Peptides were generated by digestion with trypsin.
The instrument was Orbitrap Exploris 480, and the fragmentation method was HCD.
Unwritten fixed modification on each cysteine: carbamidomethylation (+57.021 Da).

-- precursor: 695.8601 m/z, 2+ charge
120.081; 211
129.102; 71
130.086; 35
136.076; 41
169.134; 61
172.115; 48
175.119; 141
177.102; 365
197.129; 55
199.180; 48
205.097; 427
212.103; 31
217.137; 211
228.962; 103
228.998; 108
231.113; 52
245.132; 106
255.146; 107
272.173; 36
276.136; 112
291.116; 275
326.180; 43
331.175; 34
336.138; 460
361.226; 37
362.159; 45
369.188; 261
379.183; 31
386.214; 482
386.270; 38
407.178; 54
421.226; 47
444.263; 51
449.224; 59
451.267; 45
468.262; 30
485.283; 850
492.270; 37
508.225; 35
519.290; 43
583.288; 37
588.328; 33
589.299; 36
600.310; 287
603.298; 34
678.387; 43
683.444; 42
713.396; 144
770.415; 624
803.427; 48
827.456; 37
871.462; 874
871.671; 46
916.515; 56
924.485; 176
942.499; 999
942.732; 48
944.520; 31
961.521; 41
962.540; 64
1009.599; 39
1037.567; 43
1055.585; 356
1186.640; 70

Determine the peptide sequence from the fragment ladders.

For precursor m/z 695.8601 and charge 2+: neutral mass 1389.706 Da.

y ladder from the C-terminus, baseline water + proton = 19.018:
y1 175.119: +156.101 = R
y3 386.214: +211.095 = possibly N + P (order not shown)
y4 485.283: +99.069 = V
y5 600.310: +115.027 = D
y6 713.396: +113.086 = L/I
y7 770.415: +57.019 = G
y8 871.462: +101.047 = T
y9 942.499: +71.037 = A
y10 1055.585: +113.086 = L/I
Delta (MH+ - last y): 335.13 = unidentified residues

Starting from a proton (1.007), the b series reads from the N-terminus:
b2 205.097: +204.090 = possibly F + G (order not shown)
b3 336.138: +131.041 = M
b4 449.224: +113.086 = L/I

The steps fix (204.090 Da)MLATGLDV(211.095 Da)R, where a mass stands for residues that they leave open. L stands for leucine or isoleucine, which have the same mass.

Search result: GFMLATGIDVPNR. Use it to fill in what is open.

GF accounts for the 204.090 gap (calc. 204.090).
PN accounts for the 211.095 gap (calc. 211.096).
Total: 1389.707 Da calculated, 1389.706 Da from the precursor.

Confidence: 99%
Annotation:
175.12 y_1+
386.21 y_3+
485.28 y_4+
600.31 y_5+
713.40 y_6+
770.42 y_7+
871.46 y_8+
942.50 y_9+
1055.59 y_10+
205.10 b_2+
336.14 b_3+
449.22 b_4+
369.19 y_3-NH3+
583.29 y_5-NH3+
924.49 y_9-H2O+
1037.57 y_10-H2O+
519.29 y_10-H2O++
603.30 b_6-H2O+
177.10 a_2+
421.23 a_4+
169.13 VP-CO internal
197.13 VP internal
212.10 PN internal
217.14 ML-CO internal
245.13 ML internal
120.08 imm F